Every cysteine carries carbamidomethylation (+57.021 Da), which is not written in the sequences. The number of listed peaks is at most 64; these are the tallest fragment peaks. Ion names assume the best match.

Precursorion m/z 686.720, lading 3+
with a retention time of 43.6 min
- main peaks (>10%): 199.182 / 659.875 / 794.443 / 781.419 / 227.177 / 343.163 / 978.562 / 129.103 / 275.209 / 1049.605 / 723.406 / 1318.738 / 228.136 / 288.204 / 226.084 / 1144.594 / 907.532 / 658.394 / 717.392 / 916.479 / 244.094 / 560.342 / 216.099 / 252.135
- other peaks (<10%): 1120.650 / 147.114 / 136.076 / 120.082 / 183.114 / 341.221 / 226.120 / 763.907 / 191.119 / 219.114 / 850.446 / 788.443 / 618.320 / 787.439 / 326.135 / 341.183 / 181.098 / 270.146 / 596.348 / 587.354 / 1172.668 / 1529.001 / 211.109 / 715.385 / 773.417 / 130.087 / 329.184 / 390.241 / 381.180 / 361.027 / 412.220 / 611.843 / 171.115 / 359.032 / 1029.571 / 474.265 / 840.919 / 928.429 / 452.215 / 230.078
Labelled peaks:
y1 147.11
y2 275.21
y3 390.24
y5 560.34
y6 723.41
y7 794.44
y8 907.53
y9 978.56
y10 1049.61
y11 1120.65
y13 1318.74
y13 2+ 659.88
y15 2+ 781.42
y1-H2O 129.10
y1-NH3 130.09
y14-H2O 2+ 715.39
internal PTA-H2O 252.14
internal PTA 270.15
internal PTAA 341.18
internal IIN 341.22
internal PTAAA 412.22
immonium Y 136.08
Candidate peptides: {"LRIINEPTAAAIAYGLDKK isolated at M+1": "medium", "LRIIN[Deamidated]EPTAAAIAYGLDKK": "very low"}
Either deamidation, or the instrument picked a heavier isotope.
Precursor neutral mass: 2057.138 Da (M+1 peak)

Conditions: Organism: Homo sapiens. Dissociation method: HCD.